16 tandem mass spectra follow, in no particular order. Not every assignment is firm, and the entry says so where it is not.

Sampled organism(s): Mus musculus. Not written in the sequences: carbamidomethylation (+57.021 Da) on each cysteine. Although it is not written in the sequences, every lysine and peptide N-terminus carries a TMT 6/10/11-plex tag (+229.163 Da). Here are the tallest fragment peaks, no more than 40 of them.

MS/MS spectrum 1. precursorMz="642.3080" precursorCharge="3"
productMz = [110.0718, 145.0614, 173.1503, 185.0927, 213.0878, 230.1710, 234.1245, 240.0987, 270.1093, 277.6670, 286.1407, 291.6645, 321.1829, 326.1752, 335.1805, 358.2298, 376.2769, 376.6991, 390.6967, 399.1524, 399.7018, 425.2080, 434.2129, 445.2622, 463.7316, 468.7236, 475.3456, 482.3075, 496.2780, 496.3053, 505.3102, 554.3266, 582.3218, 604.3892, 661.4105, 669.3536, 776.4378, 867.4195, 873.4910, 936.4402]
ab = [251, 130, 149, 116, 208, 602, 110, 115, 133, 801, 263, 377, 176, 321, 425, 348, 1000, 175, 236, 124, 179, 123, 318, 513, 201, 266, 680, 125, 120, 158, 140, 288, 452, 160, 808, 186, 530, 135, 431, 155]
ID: QSHSES[Phospho]SPDGEVK
Est. probability: 65%
Other contenders: QSHSESS[Phospho]PDGEVK (25%); QSHS[Phospho]ESSPDGEVK (5%)
Observed mass: 1923.902 Da
Annotated peaks for the first candidate:
110.0718 H immonium
185.0927 internal SP
213.0878 internal PD
230.1710 tag ion
270.1093 internal PDG
286.1407 internal GEV
291.6645 b3 2+
326.1752 b4-H2O 2+
335.1805 b4 2+
358.2298 b1
376.2769 y1
390.6967 b5-H2O 2+
399.1524 internal PDGE
399.7018 b5 2+
434.2129 b6-H3PO4 2+
445.2622 b2
475.3456 y2
554.3266 a3
582.3218 b3
604.3892 y3
661.4105 y4
669.3536 b4
776.4378 y5
867.4195 b6-H3PO4
873.4910 y6

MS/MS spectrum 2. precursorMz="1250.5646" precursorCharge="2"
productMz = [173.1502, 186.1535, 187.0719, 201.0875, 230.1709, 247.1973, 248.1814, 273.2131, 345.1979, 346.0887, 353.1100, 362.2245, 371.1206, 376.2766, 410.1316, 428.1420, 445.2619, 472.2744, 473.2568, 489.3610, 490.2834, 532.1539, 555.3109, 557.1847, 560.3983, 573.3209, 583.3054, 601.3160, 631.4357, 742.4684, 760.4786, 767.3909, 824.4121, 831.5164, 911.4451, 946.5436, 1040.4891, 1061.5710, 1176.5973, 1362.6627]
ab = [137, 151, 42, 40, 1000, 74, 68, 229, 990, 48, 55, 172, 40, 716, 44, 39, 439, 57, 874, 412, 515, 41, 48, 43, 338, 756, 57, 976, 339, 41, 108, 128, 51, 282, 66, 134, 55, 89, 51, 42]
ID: DQQPS[Phospho]GSEGEDDDAEAALK
Est. probability: 65%
Other contenders: DQQPSGS[Phospho]EGEDDDAEAALK (30%)
Observed mass: 2499.115 Da
Annotated peaks for the first candidate:
187.0719 internal EG
201.0875 internal AE
230.1709 tag ion
345.1979 b1
346.0887 internal DDD
376.2766 y1
445.2619 a2
473.2568 b2
489.3610 y2
560.3983 y3
573.3209 a3
583.3054 b3-H2O
601.3160 b3
631.4357 y4
742.4684 y5-H2O
760.4786 y5
767.3909 b5-H3PO4
824.4121 b6-H3PO4
831.5164 y6
911.4451 b7-H3PO4
946.5436 y7
1040.4891 b8-H3PO4
1061.5710 y8
1176.5973 y9
1362.6627 y11

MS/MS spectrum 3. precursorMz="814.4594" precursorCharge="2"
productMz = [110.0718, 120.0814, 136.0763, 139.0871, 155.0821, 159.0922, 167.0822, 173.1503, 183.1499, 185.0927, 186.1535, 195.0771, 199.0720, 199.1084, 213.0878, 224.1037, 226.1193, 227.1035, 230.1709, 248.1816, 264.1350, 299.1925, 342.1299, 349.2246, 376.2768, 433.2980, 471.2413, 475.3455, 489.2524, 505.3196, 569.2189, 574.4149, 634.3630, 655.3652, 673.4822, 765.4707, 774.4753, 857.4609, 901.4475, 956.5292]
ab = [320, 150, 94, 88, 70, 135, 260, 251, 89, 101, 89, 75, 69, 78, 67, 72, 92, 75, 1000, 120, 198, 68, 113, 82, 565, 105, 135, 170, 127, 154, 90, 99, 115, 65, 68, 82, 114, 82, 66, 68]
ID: S[Phospho]GDALTTVVVK
Est. probability: 98%
Other contenders: none
Mass error: +2.6 ppm; Observed mass: 1626.904 Da
Annotated peaks:
230.1709 tag ion
376.2768 y1
471.2413 b3-H3PO4
475.3455 y2
569.2189 b3
574.4149 y3
655.3652 b5-H3PO4
673.4822 y4
765.4707 parent-H3PO4 2+
857.4609 b7-H3PO4
956.5292 b8-H3PO4

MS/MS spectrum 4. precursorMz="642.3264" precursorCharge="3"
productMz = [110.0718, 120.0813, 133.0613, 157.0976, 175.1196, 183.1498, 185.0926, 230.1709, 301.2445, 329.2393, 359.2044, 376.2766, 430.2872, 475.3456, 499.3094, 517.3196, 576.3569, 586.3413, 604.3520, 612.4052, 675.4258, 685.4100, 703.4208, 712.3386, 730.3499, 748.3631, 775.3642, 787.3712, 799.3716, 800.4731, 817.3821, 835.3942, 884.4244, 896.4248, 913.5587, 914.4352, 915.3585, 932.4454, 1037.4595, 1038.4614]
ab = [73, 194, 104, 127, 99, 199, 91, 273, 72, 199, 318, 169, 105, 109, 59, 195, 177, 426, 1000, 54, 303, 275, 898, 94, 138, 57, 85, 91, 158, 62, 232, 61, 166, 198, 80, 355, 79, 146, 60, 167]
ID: VTSSVPLPSGGTSS[Phospho]PSR
Est. probability: 60%
Other contenders: VTSSVPLPS[Phospho]GGTSSPSR (15%); VTSSVPLPSGGTS[Phospho]SPSR (15%); VTSSVPLPSGGT[Phospho]SSPSR (10%)
Observed mass: 1923.957 Da
Annotated peaks for the first candidate:
157.0976 internal PS-CO
175.1196 y1
185.0926 internal PS
230.1709 tag ion
301.2445 a1
329.2393 b1
359.2044 y3
430.2872 b2
499.3094 b3-H2O
517.3196 b3
576.3569 a4
586.3413 b4-H2O
604.3520 b4
675.4258 a5
685.4100 b5-H2O
703.4208 b5
730.3499 y8-H3PO4
800.4731 b6
817.3821 y9-H3PO4
913.5587 b7
914.4352 y10-H3PO4
915.3585 y9

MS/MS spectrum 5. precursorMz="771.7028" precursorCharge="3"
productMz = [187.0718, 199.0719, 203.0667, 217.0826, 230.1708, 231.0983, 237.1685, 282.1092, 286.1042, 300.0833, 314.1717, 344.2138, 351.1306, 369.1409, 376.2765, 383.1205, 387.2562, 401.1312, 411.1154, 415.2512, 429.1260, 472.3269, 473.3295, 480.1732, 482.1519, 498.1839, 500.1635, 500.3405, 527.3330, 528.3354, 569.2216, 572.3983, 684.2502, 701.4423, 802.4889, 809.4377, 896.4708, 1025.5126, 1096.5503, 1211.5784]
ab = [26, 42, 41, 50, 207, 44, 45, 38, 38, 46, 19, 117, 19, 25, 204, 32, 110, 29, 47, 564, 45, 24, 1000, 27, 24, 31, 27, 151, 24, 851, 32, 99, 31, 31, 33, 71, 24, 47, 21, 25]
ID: NAIPS[Phospho]DSEADSDTEVPK
Est. probability: 75%
Other contenders: NAIPSDS[Phospho]EADSDTEVPK (20%)
Observed mass: 2312.087 Da
Annotated peaks for the first candidate:
187.0718 internal AD
199.0719 internal SE-H2O
203.0667 internal DS
217.0826 internal SE
230.1708 tag ion
231.0983 internal TE
237.1685 y2 2+
344.2138 b1
376.2765 y1
387.2562 a2
415.2512 b2
473.3295 y2
500.3405 a3
528.3354 b3
572.3983 y3
701.4423 y4
802.4889 y5
809.4377 b6-H3PO4
896.4708 b7-H3PO4
1025.5126 b8-H3PO4
1096.5503 b9-H3PO4
1211.5784 b10-H3PO4

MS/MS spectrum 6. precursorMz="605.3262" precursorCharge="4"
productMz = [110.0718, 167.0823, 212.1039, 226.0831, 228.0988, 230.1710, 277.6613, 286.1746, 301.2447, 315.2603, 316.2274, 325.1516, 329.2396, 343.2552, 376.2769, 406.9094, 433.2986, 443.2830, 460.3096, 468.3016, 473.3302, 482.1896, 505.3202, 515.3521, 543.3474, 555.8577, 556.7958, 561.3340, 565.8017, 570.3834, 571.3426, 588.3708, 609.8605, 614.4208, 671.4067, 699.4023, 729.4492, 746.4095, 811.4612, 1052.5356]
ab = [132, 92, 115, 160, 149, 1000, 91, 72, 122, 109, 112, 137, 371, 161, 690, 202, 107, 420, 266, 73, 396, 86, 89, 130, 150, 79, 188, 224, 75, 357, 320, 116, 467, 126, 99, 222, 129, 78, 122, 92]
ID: VNQQPNANDKNS[Phospho]PPK
Est. probability: 99%
Other contenders: none
Mass error: +3.5 ppm; Observed mass: 2417.276 Da
Annotated peaks:
212.1039 internal PN
230.1710 tag ion
301.2447 a1
329.2396 b1
376.2769 y1
443.2830 b2
473.3302 y2
543.3474 a3
555.8577 y6-H3PO4 2+
570.3834 y3
571.3426 b3
671.4067 a4
699.4023 b4
811.4612 y11-H3PO4 2+

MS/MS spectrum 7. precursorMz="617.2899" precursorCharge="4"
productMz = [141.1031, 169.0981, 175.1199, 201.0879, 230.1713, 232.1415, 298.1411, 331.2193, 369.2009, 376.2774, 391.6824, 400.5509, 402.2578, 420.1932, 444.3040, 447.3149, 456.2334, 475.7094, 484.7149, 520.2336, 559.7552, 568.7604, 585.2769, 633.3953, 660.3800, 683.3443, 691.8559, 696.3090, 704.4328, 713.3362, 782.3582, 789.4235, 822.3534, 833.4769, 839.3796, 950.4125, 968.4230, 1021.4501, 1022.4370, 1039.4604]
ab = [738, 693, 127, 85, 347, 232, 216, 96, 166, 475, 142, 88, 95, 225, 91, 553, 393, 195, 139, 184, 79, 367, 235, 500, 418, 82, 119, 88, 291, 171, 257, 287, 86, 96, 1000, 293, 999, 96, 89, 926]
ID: no confident match
Observed mass: 2465.130 Da

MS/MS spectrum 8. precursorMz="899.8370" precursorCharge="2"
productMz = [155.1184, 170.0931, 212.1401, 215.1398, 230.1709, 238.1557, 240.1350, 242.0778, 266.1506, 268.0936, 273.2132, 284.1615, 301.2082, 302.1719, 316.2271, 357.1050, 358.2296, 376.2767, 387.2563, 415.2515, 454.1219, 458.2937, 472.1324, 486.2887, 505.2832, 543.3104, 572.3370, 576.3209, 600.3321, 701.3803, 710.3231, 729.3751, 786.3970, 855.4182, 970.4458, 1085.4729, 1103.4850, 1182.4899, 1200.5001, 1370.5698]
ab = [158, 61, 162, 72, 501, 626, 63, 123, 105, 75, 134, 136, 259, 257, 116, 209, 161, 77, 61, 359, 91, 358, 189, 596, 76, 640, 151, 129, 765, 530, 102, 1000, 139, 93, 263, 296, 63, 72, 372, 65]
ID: AGGAGGEGS[Phospho]DDDTS[Phospho]LT
Est. probability: 80%
Other contenders: AGGAGGEGS[Phospho]DDDT[Phospho]SLT (10%)
Observed mass: 1797.659 Da
Annotated peaks for the first candidate:
215.1398 y2-H2O
230.1709 tag ion
273.2132 a1
301.2082 b1
302.1719 y3-H3PO4
358.2296 b2
387.2563 a3
415.2515 b3
458.2937 a4
486.2887 b4
543.3104 b5
572.3370 a6
600.3321 b6
701.3803 a7
729.3751 b7
786.3970 b8
855.4182 b9-H3PO4
970.4458 b10-H3PO4
1085.4729 b11-H3PO4
1200.5001 b12-H3PO4

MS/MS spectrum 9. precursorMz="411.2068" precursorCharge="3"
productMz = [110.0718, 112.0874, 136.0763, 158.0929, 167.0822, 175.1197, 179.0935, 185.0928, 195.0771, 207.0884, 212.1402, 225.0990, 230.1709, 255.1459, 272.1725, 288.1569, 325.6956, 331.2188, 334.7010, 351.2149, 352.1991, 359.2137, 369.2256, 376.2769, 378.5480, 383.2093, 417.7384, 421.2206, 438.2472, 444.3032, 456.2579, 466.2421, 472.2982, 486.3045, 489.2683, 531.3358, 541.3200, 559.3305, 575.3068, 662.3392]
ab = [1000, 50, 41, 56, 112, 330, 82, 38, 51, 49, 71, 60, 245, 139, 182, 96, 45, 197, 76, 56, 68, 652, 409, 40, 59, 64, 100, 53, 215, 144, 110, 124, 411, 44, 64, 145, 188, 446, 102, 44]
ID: ELSHS[Phospho]PPR
Est. probability: 99%
Other contenders: none
Mass error: +2.0 ppm; Observed mass: 1230.599 Da
Annotated peaks:
110.0718 H immonium
112.0874 R-NH3 immonium
158.0929 y1-NH3
175.1197 y1
225.0990 y5 3+
230.1709 tag ion
255.1459 y2-NH3
272.1725 y2
288.1569 y5-H3PO4 2+
331.2188 a1
351.2149 y3-H2O
352.1991 y3-NH3
359.2137 b1
369.2256 y3
378.5480 parent-H3PO4 3+
383.2093 b5-H3PO4 2+
438.2472 y4-H3PO4
444.3032 a2
472.2982 b2
531.3358 a3
541.3200 b3-H2O
559.3305 b3
575.3068 y5-H3PO4
662.3392 y6-H3PO4

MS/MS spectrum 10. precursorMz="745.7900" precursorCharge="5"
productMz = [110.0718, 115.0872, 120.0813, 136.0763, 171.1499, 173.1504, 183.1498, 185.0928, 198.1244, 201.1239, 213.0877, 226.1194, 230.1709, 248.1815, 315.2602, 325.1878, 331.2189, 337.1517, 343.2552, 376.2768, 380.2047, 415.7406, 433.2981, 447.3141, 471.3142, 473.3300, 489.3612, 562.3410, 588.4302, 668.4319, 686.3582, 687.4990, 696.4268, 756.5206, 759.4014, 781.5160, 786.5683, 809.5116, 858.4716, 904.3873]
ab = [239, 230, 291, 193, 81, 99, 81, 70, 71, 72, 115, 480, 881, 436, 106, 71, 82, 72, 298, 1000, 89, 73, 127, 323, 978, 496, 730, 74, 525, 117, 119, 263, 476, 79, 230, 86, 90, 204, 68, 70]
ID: no reliable match
Observed mass: 3723.914 Da

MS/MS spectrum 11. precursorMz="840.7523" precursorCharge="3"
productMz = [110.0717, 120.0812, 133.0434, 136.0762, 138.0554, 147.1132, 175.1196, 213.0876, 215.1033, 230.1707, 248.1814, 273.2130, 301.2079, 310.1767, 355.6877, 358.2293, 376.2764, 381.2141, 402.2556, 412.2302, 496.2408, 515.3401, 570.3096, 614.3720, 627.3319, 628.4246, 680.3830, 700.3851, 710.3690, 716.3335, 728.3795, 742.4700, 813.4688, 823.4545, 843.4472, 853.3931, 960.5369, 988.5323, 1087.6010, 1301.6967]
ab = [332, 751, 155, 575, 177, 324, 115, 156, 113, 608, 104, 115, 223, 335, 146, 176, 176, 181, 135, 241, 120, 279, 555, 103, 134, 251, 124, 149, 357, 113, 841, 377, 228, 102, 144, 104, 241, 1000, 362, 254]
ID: no peptide assigned
Observed mass: 2519.235 Da

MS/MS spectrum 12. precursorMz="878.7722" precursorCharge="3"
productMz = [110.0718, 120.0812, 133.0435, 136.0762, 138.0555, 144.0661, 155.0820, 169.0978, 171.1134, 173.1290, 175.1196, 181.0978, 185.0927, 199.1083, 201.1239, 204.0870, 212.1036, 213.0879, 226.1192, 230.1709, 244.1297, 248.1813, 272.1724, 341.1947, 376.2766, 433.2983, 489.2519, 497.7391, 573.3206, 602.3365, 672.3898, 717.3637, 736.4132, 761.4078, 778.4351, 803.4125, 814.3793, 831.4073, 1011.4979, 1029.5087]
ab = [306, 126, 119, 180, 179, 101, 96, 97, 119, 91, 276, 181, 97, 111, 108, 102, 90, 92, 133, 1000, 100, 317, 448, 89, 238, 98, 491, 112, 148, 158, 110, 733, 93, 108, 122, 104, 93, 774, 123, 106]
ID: no peptide assigned
Observed mass: 2633.295 Da

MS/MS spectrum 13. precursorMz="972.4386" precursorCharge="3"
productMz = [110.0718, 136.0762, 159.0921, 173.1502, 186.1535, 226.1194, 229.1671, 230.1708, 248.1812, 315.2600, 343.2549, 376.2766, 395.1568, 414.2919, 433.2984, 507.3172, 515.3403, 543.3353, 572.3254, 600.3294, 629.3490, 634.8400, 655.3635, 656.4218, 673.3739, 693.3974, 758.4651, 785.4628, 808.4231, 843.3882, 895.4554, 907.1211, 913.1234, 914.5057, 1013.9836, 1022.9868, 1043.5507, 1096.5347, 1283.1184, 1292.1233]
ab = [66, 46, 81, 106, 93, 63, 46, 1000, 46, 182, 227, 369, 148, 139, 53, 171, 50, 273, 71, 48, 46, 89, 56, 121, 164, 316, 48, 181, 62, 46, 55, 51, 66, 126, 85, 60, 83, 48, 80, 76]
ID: IAELEEERS[Phospho]QGS[Phospho]TSNSDWMK
Est. probability: 45%
Other contenders: IAELEEERS[Phospho]QGST[Phospho]SNSDWMK (30%); IAELEEERS[Phospho]QGSTS[Phospho]NSDWMK (10%); IAELEEERSQGS[Phospho]T[Phospho]SNSDWMK (5%)
Observed mass: 2914.294 Da
Annotated peaks for the first candidate:
159.0921 W immonium
230.1708 tag ion
315.2600 a1
343.2549 b1
376.2766 y1
414.2919 b2
507.3172 y2
515.3403 a3
543.3353 b3
600.3294 b8 2+
634.8400 b9-H3PO4 2+
656.4218 b4
693.3974 y3
785.4628 b5
808.4231 y4
895.4554 y5
914.5057 b6
1043.5507 b7
1096.5347 y7

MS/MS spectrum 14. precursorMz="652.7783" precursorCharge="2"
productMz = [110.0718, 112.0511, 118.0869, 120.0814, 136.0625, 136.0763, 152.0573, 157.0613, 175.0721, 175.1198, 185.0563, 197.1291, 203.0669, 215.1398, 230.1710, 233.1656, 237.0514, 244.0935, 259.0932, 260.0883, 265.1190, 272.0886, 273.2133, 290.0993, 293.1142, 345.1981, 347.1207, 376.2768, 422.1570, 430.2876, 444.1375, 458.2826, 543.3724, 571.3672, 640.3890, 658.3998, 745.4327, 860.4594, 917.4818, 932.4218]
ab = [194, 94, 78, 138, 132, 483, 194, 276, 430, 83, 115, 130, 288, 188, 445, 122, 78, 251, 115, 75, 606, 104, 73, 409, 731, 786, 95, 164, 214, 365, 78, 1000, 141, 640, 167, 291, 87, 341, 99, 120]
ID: DIISSDGDS[Phospho]S
Est. probability: 80%
Other contenders: DIISSDGDSS[Phospho] (20%)
Observed mass: 1303.542 Da
Annotated peaks for the first candidate:
175.0721 y2-H3PO4
185.0563 internal SD-H2O
203.0669 internal SD
230.1710 tag ion
260.0883 internal SDG
290.0993 y3-H3PO4
345.1981 b1
347.1207 y4-H3PO4
430.2876 a2
458.2826 b2
543.3724 a3
571.3672 b3
640.3890 b4-H2O
658.3998 b4
745.4327 b5
860.4594 b6
917.4818 b7

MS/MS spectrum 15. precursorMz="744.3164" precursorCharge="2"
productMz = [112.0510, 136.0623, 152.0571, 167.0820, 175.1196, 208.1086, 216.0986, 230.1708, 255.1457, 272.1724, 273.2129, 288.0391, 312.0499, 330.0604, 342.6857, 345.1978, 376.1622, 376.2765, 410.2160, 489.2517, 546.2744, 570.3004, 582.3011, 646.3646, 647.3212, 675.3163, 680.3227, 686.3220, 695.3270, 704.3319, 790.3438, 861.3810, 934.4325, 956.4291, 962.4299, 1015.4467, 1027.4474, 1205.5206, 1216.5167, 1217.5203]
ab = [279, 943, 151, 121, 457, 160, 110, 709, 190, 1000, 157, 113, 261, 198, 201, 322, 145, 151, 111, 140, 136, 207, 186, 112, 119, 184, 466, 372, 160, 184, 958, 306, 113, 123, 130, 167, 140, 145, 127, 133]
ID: DGSGEDATSS[Phospho]PR
Est. probability: 90%
Other contenders: DGSGEDATS[Phospho]SPR (5%)
Mass error: +2.9 ppm; Observed mass: 1486.618 Da
Annotated peaks for the first candidate:
175.1196 y1
230.1708 tag ion
255.1457 y2-NH3
272.1724 y2
345.1978 b1
489.2517 b3
546.2744 b4
647.3212 a5
675.3163 b5
695.3270 parent-H3PO4 2+
790.3438 b6
861.3810 b7
934.4325 a8
962.4299 b8

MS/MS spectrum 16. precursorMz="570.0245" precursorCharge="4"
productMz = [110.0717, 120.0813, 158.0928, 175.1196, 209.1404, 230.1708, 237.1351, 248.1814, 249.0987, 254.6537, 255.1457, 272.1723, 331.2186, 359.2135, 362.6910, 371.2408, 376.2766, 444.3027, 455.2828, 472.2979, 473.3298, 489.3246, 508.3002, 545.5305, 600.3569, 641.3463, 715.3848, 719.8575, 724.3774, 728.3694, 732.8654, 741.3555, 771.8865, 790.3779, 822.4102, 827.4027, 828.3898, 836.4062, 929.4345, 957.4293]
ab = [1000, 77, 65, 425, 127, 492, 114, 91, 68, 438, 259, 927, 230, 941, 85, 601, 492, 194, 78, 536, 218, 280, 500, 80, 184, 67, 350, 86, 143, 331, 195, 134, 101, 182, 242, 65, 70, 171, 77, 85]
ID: no peptide assigned
Observed mass: 2276.069 Da